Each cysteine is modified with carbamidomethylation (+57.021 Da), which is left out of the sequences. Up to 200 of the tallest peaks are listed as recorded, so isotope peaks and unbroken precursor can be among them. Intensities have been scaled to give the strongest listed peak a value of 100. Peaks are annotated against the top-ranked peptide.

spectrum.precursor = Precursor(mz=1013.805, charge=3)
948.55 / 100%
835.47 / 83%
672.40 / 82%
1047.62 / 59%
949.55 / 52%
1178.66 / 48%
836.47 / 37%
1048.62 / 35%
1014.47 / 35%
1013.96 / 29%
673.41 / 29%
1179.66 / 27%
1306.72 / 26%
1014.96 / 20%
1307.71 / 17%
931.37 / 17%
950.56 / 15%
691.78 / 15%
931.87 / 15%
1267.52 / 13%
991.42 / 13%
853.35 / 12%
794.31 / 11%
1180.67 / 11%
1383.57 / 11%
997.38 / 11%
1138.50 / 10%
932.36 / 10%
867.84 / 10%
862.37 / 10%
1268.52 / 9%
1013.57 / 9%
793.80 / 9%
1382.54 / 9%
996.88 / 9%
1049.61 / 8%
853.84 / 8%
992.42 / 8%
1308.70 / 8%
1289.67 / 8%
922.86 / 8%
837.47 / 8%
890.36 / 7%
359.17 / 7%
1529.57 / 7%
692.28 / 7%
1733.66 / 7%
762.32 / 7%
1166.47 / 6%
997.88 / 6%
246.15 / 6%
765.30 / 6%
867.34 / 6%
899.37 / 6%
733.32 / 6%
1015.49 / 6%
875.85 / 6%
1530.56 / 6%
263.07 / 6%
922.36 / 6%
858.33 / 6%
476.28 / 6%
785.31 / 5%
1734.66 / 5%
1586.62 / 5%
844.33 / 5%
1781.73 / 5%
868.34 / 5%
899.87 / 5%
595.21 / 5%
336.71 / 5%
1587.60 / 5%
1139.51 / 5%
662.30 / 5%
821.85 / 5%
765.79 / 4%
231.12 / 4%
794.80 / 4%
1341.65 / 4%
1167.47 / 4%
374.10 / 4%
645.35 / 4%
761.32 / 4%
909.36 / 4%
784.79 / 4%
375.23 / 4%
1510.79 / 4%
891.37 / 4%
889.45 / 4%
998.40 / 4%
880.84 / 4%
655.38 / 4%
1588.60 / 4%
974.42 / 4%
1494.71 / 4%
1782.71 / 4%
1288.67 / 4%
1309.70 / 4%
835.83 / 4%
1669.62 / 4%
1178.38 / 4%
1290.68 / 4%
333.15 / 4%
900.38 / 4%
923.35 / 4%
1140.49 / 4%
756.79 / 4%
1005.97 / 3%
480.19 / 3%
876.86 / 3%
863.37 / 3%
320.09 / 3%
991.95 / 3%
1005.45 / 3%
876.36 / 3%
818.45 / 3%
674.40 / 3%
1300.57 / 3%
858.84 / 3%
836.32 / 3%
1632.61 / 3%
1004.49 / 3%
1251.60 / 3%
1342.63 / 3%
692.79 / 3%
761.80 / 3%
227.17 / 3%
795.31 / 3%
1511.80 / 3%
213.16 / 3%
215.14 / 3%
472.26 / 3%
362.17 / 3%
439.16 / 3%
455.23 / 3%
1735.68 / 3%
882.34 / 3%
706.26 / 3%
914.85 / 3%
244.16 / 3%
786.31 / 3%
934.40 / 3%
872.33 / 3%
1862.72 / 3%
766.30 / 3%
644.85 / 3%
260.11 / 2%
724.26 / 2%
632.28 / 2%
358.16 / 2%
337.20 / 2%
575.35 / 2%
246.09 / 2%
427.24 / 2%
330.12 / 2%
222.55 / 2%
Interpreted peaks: 375.23 y3 | 476.28 y4 | 575.35 y5 | 672.40 y6 | 336.71 y6^2 | 835.47 y7 | 948.55 y8 | 1047.62 y9 | 1178.66 y10 | 1306.72 y11 | 1510.79 y13 | 362.17 b3 | 662.30 b5 | 733.32 b6 | 862.37 b7 | 991.42 b8 | 1138.50 b9 | 1267.52 b10 | 1382.54 b11 | 691.78 b11^2 | 1529.57 b12 | 765.30 b12^2 | 1586.62 b13 | 793.80 b13^2 | 1733.66 b14 | 867.34 b14^2 | 931.37 b15^2 | 996.88 b16^2 | 655.38 y6-NH3 | 818.45 y7-NH3 | 1289.67 y11-NH3 | 644.85 y11-H2O^2 | 645.35 y11-NH3^2 | 358.16 b6-H2O^2 | 784.79 b13-H2O^2 | 858.33 b14-H2O^2 | 922.36 b15-H2O^2 | 922.86 b15-NH3^2 | 213.16 internal VI | 231.12 internal MV | 260.11 internal QM | 263.07 internal DM[Oxidation] | 320.09 internal DM[Oxidation]G | 333.15 internal GFQ | 359.17 internal QMV | 472.26 internal QMVI | 480.19 internal M[Oxidation]GFQ | 632.28 internal PYYHA | 761.32 internal PYYHAE | 673.41 y6 13C | 692.28 b11^2 13C | 794.31 b13^2 13C | 836.47 y7 13C | 858.84 b14-H2O^2 13C | 863.37 b7 13C | 867.84 b14^2 13C | 923.35 b15-NH3^2 13C | 931.87 b15^2 13C | 949.55 y8 13C | 950.56 y8 13C2 | 992.42 b8 13C | 997.38 b16^2 13C | 997.88 b16^2 13C2 | 1048.62 y9 13C | 1139.51 b9 13C | 1179.66 y10 13C | 1180.67 y10 13C2 | 1268.52 b10 13C | 1290.68 y11-NH3 13C | 1307.71 y11 13C | 1511.80 y13 13C | 1530.56 b12 13C | 1734.66 b14 13C | 1735.68 b14 13C2
Top hit: TPYYHAEEFEDM[Oxidation]GFQMVIYPVTSLR (confident)
Mods: oxidation on M12
Formula: C139H199N31O42S2
Intensity explained: 70%
Bonds covered: 19 of 24
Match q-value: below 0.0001
Organism: Bacillus atrophaeus
Neutral mass: 3038.393 Da

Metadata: The sample comes from Bacillus atrophaeus ATCC 9372. Recorded for this sample: strain: ATCC 9372; material: spores; extract: SDS-PAGE single band, trypsin digest. The proteins had been digested by trypsin. Data acquired on Q Exactive HF.